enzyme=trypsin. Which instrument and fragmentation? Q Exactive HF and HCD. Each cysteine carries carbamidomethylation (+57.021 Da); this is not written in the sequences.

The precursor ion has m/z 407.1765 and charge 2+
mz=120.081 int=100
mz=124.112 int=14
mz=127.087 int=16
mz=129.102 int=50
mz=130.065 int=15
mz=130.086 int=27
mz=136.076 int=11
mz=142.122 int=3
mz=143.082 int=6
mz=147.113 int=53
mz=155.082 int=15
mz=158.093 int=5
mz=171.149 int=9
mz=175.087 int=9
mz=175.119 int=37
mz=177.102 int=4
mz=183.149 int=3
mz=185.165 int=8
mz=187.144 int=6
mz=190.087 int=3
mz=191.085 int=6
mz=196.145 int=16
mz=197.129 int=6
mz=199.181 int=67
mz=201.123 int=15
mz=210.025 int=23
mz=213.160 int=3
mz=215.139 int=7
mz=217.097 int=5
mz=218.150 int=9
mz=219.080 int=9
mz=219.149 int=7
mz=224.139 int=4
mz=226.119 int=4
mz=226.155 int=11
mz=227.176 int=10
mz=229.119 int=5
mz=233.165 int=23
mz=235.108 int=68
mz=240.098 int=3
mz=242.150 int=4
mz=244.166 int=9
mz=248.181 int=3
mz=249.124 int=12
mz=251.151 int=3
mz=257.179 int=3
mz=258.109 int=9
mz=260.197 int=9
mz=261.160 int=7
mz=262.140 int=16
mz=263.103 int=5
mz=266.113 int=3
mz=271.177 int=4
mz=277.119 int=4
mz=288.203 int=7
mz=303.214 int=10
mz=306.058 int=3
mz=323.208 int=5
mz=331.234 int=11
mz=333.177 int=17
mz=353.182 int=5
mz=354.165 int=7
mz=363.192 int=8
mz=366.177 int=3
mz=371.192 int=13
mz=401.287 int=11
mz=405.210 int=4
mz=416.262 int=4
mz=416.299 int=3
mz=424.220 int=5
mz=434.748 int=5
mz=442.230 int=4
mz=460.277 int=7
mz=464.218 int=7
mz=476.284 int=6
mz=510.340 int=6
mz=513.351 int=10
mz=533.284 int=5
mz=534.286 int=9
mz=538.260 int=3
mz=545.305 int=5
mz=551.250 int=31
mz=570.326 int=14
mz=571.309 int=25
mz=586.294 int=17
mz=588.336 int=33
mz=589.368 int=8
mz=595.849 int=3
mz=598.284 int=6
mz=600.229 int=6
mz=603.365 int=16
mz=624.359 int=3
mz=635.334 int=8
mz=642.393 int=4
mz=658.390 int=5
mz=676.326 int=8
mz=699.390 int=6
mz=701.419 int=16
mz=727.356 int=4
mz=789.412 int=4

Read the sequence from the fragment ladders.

A neutral mass of 812.338 Da follows from the precursor at m/z 407.1765 with charge 2+.

y-ion ladder, read starting at the C-terminus, from H2O plus a proton (19.018):
y1 147.113: +128.095 = K
y2 262.140: +115.027 = D
y3 333.177: +71.037 = A
y4 464.218: +131.041 = M
y5 551.250: +87.032 = S
Step from the last y ion to MH+: 262.10 = possibly D + F, or M + M

Putting the steps together: <262.10>SMADK. This is not a full sequence.

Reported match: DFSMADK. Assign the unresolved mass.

262.10 Da is DF, whose residues add up to 262.095.
Whole peptide: calculated 812.337 Da, measured 812.338.

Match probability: 98%
Matched peaks: 147.113 -> y1; 262.140 -> y2; 333.177 -> y3; 464.218 -> y4; 551.250 -> y5; 263.103 -> b2; 129.102 -> y1-H2O; 130.086 -> y1-NH3; 235.108 -> a2; 120.081 -> imm(F)